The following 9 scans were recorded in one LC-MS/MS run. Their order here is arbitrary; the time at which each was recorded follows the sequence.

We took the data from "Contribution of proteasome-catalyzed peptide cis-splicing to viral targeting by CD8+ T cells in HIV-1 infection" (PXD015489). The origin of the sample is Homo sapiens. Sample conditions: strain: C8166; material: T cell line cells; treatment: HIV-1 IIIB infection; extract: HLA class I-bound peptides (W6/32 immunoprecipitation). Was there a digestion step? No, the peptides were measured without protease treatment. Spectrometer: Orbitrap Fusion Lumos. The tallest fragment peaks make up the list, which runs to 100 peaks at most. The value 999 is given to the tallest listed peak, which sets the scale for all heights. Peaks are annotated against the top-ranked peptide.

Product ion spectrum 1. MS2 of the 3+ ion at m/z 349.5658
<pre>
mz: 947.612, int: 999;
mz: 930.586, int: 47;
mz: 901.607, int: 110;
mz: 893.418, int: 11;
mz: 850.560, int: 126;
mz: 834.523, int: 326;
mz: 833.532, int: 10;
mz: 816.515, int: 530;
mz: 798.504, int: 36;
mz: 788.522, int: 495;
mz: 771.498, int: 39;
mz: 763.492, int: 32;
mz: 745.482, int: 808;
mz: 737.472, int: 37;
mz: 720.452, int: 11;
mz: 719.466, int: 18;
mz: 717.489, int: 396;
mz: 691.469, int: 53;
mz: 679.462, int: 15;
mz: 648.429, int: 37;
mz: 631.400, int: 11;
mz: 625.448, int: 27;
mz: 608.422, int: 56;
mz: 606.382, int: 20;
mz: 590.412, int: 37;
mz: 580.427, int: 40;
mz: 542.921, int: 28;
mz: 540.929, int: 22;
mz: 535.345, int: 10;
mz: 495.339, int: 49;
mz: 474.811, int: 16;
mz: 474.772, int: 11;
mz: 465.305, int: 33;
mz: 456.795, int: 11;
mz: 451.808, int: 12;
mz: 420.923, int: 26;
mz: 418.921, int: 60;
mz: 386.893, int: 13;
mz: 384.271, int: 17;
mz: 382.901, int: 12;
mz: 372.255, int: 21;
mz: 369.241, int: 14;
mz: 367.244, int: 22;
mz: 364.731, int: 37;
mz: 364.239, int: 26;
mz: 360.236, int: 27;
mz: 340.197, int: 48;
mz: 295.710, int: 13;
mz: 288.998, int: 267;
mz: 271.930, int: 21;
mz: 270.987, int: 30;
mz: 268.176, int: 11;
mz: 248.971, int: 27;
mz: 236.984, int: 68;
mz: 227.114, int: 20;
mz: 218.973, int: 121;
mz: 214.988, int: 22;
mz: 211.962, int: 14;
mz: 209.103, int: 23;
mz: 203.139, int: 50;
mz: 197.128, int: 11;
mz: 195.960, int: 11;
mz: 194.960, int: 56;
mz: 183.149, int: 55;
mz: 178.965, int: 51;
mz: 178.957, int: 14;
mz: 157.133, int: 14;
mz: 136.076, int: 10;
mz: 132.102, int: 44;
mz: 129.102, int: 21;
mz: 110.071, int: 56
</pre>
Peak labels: 947.612 = y8; 745.482 = internal-PIRKIH; 850.560 = y7; 110.071 = imm H; 608.422 = internal-PIRKI; 203.139 = y2; 495.339 = internal-PIRK; 340.197 = y3; 930.586 = y8-NH3; 132.102 = y1; 737.472 = y6; 367.244 = internal-PIR; 369.241 = y6^2+; 720.452 = y6-NH3; 197.128 = b2; 833.532 = y7-NH3; 535.345 = internal-RKIH
Candidates, best first: {"VPIRKIHAL": "confident"}
Eluted at 29.5 min

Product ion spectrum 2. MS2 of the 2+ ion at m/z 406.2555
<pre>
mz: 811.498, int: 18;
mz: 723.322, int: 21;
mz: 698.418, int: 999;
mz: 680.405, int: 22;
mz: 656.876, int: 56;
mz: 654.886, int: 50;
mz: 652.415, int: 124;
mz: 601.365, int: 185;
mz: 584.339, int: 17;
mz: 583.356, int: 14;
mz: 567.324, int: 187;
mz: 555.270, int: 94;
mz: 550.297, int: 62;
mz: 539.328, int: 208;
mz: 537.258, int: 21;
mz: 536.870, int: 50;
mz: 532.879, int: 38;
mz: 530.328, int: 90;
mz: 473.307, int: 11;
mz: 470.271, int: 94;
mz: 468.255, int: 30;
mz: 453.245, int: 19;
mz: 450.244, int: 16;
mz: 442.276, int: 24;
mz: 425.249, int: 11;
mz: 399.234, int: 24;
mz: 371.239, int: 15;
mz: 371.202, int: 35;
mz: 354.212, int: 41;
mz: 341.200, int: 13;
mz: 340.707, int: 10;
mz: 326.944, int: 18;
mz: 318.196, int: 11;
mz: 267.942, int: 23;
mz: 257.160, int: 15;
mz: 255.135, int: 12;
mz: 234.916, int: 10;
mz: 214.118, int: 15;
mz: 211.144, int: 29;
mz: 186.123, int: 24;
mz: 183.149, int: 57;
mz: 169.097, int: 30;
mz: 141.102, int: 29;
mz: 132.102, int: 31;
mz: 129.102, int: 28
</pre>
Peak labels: 698.418 = y7; 567.324 = internal-PAGKNV; 601.365 = y6; 652.415 = a7; 530.328 = y5; 183.149 = a2; 354.212 = internal-PAGK; 371.202 = internal-AGKN; 132.102 = y1; 169.097 = internal-PA; 468.255 = internal-PAGKN; 211.144 = b2; 141.102 = internal-PA-CO; 186.123 = internal-GK; 399.234 = internal-GKNV; 680.405 = b7; 811.498 = precursor; 584.339 = y6-NH3; 257.160 = internal-AGK; 214.118 = internal-NV; 341.200 = y7-NH3^2+; 473.307 = y4; 340.707 = b7^2+
Candidates, best first: {"LPAGKNVL": "probable"}
Eluted at 33.0 min

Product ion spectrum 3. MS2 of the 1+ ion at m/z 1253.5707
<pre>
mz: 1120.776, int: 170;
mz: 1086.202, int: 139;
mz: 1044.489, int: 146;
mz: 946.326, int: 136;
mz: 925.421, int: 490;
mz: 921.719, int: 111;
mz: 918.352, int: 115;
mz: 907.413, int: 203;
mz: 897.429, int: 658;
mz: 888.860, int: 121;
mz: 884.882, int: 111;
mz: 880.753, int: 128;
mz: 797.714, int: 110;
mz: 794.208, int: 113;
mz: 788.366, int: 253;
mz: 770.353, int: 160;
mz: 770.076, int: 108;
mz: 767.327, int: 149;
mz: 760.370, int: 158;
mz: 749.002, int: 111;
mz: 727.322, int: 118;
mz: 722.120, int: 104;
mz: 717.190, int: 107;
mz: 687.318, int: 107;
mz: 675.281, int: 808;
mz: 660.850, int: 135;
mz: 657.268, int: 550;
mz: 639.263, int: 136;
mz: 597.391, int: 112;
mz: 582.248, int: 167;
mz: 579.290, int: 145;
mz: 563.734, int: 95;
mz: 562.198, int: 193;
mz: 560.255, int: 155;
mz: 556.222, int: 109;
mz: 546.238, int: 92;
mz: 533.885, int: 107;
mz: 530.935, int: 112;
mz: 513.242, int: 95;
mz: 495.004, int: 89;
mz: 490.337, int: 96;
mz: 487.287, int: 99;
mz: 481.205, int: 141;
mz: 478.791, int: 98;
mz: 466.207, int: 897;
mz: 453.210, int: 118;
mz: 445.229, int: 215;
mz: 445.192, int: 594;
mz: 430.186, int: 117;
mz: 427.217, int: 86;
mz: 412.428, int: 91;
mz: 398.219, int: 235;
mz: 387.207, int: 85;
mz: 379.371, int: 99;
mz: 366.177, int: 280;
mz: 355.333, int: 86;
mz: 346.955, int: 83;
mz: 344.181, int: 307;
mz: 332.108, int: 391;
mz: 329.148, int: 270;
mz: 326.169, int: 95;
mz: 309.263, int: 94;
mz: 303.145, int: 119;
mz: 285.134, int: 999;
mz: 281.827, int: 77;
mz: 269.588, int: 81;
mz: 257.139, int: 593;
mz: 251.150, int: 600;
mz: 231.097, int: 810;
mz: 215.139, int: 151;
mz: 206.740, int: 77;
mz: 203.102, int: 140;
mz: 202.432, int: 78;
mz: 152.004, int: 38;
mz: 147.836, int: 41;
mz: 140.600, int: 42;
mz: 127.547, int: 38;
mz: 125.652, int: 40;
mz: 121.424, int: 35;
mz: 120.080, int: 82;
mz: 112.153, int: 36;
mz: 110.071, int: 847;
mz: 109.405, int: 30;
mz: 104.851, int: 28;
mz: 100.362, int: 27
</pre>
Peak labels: 466.207 = y3; 110.071 = imm H; 231.097 = b2; 675.281 = b6; 897.429 = a8; 445.192 = internal-ITDD; 657.268 = b6-H2O; 925.421 = b8; 332.108 = internal-TDD; 344.181 = b3; 366.177 = internal-DLH; 329.148 = y2; 788.366 = b7; 398.219 = internal-LHF; 445.229 = b4; 907.413 = b8-H2O; 770.353 = b7-H2O; 760.370 = a7; 560.255 = b5; 579.290 = y4; 481.205 = internal-DDLH; 203.102 = a2; 513.242 = internal-DLHF; 120.080 = imm F
Candidates, best first: {"TEITDDLHFY": "confident"}
Eluted at 64.5 min

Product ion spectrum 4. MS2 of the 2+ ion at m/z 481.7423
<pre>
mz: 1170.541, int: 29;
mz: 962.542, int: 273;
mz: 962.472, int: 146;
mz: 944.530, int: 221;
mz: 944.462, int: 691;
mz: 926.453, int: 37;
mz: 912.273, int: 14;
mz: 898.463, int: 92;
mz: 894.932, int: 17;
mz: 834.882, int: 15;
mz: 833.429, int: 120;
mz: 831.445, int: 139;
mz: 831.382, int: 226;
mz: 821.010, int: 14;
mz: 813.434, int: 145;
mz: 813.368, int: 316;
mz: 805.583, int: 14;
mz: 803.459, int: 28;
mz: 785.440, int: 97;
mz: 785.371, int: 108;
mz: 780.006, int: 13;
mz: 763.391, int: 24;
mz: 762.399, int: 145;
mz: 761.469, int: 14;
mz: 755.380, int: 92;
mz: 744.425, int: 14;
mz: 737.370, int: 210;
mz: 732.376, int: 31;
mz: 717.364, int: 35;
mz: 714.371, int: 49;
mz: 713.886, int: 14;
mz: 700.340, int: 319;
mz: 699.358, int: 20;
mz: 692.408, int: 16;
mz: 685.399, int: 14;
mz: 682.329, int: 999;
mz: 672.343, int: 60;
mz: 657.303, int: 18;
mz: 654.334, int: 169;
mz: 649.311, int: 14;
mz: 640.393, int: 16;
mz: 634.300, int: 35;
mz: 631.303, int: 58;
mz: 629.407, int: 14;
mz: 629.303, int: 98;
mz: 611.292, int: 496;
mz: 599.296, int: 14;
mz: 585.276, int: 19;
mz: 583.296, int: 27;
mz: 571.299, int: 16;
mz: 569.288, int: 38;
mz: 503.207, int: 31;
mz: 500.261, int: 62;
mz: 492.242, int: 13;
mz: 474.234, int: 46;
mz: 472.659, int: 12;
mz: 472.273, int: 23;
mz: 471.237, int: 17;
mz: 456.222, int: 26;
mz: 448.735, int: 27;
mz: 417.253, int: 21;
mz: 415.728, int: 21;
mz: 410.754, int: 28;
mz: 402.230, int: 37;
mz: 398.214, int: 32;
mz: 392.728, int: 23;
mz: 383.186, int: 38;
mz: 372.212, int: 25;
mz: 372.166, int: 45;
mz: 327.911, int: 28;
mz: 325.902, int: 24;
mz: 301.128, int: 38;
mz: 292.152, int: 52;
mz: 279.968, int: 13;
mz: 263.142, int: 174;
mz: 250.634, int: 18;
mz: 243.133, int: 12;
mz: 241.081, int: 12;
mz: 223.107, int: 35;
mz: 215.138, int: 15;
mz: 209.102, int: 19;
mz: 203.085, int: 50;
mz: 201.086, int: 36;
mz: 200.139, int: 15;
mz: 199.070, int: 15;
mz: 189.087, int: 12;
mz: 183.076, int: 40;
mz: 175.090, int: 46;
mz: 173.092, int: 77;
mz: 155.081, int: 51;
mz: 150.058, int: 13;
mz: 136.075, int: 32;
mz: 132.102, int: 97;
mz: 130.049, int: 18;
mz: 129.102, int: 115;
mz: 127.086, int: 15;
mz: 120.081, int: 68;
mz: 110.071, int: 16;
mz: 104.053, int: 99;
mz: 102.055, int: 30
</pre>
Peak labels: 682.329 = b6-H2O; 611.292 = b5-H2O; 700.340 = b6; 813.368 = b7-H2O; 831.382 = b7; 263.142 = y2; 962.472 = precursor; 762.399 = y6; 833.429 = y7; 104.053 = imm M; 629.303 = b5; 132.102 = y1; 173.092 = a2; 500.261 = internal-AKYH; 672.343 = a6; 203.085 = internal-AM; 175.090 = internal-AM-CO; 474.234 = b4-H2O; 372.166 = internal-YHA; 183.076 = b2-H2O; 301.128 = internal-YH; 201.086 = b2; 634.300 = y5; 136.075 = imm Y; 503.207 = internal-YHAM; 102.055 = a1; 209.102 = internal-HA; 471.237 = y4; 110.071 = imm H; 200.139 = internal-AK; 492.242 = b4
Candidates, best first: {"EAKYHAMI": "confident"}
Eluted at 29.7 min

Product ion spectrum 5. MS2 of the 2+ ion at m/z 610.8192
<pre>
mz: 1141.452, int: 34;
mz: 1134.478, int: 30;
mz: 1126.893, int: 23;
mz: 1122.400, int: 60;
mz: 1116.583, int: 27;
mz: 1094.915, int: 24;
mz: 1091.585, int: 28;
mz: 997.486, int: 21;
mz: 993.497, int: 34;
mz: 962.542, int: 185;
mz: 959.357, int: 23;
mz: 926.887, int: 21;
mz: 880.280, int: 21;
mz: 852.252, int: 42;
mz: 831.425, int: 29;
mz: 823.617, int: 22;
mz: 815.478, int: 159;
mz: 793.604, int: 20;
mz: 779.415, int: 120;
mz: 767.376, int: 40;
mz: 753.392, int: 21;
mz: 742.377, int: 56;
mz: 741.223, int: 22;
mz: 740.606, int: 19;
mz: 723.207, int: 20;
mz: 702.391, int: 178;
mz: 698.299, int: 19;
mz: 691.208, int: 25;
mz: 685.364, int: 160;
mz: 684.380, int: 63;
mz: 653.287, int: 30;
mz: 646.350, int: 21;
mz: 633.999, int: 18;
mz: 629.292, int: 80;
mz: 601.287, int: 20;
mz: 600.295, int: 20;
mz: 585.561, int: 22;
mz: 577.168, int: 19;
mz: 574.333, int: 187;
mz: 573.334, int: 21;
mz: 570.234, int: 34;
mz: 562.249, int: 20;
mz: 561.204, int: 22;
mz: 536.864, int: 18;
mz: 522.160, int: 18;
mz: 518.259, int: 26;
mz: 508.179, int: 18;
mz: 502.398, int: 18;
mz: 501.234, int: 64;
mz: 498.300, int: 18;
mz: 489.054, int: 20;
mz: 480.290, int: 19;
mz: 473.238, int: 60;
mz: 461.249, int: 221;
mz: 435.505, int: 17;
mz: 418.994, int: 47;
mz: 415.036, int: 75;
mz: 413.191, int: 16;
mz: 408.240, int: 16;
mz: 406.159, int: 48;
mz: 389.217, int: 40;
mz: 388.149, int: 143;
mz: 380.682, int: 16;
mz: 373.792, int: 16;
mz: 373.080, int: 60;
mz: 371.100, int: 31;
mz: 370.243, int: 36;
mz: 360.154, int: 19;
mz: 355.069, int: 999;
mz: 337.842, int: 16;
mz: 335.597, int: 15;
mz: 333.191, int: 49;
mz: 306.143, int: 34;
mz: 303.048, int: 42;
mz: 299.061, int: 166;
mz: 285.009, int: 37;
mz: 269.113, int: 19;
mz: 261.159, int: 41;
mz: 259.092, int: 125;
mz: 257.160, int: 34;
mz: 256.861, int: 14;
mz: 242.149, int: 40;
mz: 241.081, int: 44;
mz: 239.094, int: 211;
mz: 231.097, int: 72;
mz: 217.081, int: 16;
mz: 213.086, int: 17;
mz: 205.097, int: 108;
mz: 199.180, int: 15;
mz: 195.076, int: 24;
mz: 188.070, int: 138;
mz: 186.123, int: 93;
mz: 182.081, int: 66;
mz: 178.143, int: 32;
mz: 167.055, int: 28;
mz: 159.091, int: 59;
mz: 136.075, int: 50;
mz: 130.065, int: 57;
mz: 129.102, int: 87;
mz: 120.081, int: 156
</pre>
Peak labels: 461.249 = y4; 574.333 = y5; 962.542 = y8; 702.391 = y6; 685.364 = y6-NH3; 815.478 = y7; 120.081 = imm F; 388.149 = b3-H2O; 259.092 = b2; 205.097 = y1; 629.292 = b5-H2O; 231.097 = a2; 501.234 = b4-H2O; 159.091 = imm W; 742.377 = b6-H2O; 333.191 = y2; 406.159 = b3; 241.081 = b2-H2O; 242.149 = internal-LAG; 389.217 = internal-FLQ; 370.243 = internal-LAGK; 257.160 = internal-AGK; 831.425 = b7; 1091.585 = y9; 518.259 = internal-EFLQ; 408.240 = y7^2+
Candidates, best first: {"EEFLQLAGKW": "confident"}
Eluted at 69.7 min

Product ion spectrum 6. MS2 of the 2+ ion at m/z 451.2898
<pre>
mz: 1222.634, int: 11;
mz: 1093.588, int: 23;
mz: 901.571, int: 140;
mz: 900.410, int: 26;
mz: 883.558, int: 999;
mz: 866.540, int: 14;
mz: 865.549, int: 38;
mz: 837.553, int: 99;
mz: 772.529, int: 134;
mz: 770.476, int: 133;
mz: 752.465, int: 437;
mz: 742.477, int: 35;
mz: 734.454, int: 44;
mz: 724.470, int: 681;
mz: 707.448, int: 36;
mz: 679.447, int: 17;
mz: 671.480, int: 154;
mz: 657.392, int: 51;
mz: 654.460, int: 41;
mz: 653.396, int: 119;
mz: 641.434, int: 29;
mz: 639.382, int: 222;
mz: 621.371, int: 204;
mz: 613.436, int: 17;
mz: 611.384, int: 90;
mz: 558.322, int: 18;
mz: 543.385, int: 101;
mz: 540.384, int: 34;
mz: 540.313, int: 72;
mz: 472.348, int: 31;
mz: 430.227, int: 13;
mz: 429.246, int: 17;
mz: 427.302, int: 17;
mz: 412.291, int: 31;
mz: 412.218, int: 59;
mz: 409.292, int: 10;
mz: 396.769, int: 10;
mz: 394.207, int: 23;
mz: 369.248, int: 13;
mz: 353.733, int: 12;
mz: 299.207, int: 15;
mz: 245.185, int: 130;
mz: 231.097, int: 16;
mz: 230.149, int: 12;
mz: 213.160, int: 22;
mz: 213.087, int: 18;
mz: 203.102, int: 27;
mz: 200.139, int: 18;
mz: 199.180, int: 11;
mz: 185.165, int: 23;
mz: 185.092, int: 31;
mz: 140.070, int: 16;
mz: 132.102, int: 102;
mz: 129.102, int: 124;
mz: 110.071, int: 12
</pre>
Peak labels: 752.465 = b7-H2O; 639.382 = b6-H2O; 671.480 = y6; 901.571 = precursor; 772.529 = y7; 770.476 = b7; 245.185 = y2; 132.102 = y1; 543.385 = y5; 540.313 = b5-H2O; 412.218 = b4-H2O; 657.392 = b6; 742.477 = a7; 412.291 = internal-AKVL; 472.348 = y4; 203.102 = a2; 558.322 = b5; 213.087 = b2-H2O; 427.302 = internal-KAKV; 231.097 = b2; 299.207 = internal-AKV; 430.227 = b4
Candidates, best first: {"ETKAKVLL": "confident"}
Eluted at 29.6 min

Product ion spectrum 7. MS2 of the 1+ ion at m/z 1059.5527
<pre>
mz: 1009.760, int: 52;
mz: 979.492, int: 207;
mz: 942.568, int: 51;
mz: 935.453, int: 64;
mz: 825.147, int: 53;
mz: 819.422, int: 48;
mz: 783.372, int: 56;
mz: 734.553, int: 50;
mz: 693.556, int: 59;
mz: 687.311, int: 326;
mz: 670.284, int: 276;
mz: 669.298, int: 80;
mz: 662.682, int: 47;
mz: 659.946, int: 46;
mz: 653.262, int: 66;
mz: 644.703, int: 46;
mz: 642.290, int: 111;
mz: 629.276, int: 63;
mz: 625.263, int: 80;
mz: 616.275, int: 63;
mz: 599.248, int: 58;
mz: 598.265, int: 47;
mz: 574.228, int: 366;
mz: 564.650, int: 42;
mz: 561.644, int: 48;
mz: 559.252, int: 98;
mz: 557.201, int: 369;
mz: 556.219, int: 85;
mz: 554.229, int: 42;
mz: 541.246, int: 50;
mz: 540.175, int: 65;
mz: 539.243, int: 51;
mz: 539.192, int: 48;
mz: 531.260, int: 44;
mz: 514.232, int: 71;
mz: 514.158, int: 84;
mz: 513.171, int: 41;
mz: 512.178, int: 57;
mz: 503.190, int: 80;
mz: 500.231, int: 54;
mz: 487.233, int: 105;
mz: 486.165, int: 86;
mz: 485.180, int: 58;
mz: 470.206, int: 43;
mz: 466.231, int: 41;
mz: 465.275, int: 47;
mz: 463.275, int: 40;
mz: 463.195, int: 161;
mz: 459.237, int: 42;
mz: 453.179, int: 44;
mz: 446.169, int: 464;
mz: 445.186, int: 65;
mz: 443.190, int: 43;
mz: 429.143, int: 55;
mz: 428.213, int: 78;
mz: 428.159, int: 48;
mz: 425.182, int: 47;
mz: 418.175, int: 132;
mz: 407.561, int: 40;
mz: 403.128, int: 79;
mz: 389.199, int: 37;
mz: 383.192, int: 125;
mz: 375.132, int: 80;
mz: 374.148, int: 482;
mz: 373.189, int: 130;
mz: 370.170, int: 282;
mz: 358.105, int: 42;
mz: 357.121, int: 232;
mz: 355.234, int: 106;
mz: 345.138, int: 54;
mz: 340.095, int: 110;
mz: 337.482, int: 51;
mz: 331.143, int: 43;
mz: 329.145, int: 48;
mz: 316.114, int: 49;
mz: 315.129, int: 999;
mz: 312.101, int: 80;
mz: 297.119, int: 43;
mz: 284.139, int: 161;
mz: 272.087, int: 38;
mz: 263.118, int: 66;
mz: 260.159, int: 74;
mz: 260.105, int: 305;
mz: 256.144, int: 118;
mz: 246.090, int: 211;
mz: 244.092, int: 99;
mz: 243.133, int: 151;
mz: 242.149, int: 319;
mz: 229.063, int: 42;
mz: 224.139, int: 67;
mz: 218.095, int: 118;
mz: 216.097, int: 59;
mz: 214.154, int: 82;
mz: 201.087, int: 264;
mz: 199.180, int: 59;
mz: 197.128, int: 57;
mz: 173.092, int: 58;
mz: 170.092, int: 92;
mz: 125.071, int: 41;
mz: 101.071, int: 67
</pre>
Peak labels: 315.129 = b3; 374.148 = internal-NMQ; 446.169 = b4; 557.201 = b5-NH3; 574.228 = b5; 687.311 = b6; 242.149 = y2-H2O; 670.284 = b6-NH3; 201.087 = b2; 357.121 = internal-ENM-H2O; 418.175 = a4; 373.189 = internal-MQI; 355.234 = y3-H2O; 487.233 = internal-NMQI; 556.219 = b5-H2O; 503.190 = internal-ENMQ; 669.298 = b6-H2O; 375.132 = internal-ENM; 260.159 = y2; 101.071 = imm Q; 173.092 = a2; 783.372 = b7-NH3; 429.143 = b4-NH3; 428.159 = b4-H2O
Candidates, best first: {"AENMQIIQL": "confident"}
Eluted at 72.1 min

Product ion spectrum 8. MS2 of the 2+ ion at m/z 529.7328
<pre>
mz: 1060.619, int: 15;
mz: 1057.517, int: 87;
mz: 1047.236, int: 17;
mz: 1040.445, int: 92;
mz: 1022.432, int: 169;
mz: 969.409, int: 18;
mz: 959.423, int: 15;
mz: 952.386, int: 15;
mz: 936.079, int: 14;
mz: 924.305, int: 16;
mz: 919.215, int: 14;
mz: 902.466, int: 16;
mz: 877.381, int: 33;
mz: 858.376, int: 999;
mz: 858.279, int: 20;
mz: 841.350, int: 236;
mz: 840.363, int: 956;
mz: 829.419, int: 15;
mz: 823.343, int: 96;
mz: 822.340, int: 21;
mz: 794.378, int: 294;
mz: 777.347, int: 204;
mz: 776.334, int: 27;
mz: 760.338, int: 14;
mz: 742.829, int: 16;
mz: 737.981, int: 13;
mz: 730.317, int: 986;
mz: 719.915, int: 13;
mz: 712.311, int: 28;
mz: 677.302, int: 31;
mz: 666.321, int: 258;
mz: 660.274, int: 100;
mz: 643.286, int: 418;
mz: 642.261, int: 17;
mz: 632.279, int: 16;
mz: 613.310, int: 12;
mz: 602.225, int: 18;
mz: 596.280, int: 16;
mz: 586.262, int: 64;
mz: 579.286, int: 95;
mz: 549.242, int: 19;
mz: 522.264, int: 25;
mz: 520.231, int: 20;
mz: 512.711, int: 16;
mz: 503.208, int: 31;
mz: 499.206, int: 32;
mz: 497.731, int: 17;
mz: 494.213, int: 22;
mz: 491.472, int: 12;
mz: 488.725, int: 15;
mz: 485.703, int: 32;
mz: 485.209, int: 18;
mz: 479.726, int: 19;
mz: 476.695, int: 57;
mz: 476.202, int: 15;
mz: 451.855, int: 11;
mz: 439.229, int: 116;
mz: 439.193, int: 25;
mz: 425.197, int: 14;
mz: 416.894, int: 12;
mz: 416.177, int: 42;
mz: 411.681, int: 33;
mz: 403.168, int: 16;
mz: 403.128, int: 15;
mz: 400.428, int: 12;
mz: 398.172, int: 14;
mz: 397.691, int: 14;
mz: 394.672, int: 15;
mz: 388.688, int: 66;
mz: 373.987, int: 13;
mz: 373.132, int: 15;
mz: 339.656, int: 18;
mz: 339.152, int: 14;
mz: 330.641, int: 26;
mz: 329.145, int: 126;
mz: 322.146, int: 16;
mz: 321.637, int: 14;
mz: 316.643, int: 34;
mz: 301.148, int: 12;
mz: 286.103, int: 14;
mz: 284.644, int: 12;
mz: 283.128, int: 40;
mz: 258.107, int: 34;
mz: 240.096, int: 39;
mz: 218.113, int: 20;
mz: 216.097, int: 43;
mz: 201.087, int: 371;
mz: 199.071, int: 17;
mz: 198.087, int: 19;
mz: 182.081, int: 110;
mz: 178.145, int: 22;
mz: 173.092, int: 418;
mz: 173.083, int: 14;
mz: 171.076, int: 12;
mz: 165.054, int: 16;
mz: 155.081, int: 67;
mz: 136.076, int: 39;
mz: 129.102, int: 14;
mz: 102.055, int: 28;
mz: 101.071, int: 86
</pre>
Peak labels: 858.376 = y7; 730.317 = y6; 840.363 = y7-H2O; 173.092 = a2; 643.286 = y5; 201.087 = b2; 794.378 = y7-CH4SO; 666.321 = y6-CH4SO; 841.350 = y7-NH3; 329.145 = b3; 439.229 = y3; 182.081 = y1; 579.286 = y5-CH4SO; 101.071 = imm Q; 586.262 = y4; 216.097 = internal-QS; 416.177 = b4; 283.128 = y2; 240.096 = internal-EQ-H2O; 136.076 = imm Y; 258.107 = internal-EQ; 877.381 = b8; 485.703 = y8-NH3^2+; 102.055 = imm E; 712.311 = y6-H2O; 776.334 = b7; 439.193 = b8^2+; 522.264 = y4-CH4SO; 494.213 = y8^2+; 198.087 = internal-QS-H2O; 969.409 = y8-H2O; 602.225 = b6-H2O; 485.209 = y8-H2O^2+; 497.731 = precursor-CH4SO^2+; 322.146 = y5^2+; 301.148 = a3
Candidates, best first: {"AEQSGM[+15.9949]RTY": "confident"}
Eluted at 24.2 min

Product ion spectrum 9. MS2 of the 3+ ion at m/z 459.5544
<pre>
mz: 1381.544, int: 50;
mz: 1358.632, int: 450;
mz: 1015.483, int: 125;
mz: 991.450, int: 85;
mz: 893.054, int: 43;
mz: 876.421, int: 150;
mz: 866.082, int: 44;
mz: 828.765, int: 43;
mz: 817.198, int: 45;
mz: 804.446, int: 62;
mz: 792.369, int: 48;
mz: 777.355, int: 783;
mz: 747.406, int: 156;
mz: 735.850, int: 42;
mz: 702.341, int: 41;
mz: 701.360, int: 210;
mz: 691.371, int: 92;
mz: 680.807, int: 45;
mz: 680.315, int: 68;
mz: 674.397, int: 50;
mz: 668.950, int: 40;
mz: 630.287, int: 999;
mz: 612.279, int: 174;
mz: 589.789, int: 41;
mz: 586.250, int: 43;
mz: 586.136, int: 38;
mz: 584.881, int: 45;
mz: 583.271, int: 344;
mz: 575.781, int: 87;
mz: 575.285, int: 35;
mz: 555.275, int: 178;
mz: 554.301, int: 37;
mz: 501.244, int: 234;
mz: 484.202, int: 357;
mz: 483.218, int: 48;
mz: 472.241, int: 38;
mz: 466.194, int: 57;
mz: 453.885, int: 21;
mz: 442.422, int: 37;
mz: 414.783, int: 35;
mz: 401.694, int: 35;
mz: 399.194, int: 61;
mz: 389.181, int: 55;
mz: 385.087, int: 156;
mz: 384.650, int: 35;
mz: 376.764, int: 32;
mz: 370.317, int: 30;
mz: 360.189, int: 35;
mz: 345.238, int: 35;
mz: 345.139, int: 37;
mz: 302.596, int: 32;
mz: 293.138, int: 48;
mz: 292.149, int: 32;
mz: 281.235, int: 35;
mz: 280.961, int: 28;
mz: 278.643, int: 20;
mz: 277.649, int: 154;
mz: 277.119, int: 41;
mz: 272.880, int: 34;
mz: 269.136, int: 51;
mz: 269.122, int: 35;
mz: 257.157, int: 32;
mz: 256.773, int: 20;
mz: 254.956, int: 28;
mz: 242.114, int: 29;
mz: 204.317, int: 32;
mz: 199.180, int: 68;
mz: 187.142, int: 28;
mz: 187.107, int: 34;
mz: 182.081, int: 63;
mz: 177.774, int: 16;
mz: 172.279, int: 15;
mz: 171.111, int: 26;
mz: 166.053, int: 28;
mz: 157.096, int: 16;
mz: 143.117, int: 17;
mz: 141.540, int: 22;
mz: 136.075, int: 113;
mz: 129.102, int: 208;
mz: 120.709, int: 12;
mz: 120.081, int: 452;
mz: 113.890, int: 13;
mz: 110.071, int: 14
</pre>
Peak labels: 630.287 = y4; 777.355 = y5; 120.081 = imm F; 484.202 = b4-NH3; 583.271 = b5-NH3; 501.244 = y3; 612.279 = y4-H2O; 1015.483 = b8-NH3; 136.075 = imm Y; 991.450 = y7; 182.081 = y1; 389.181 = y5^2+; 483.218 = b4-H2O; 277.119 = internal-FE; 472.241 = internal-EKDV; 242.114 = b4-H2O^2+
Candidates, best first: {"QEKDVFERYY": "confident"}
Eluted at 40.6 min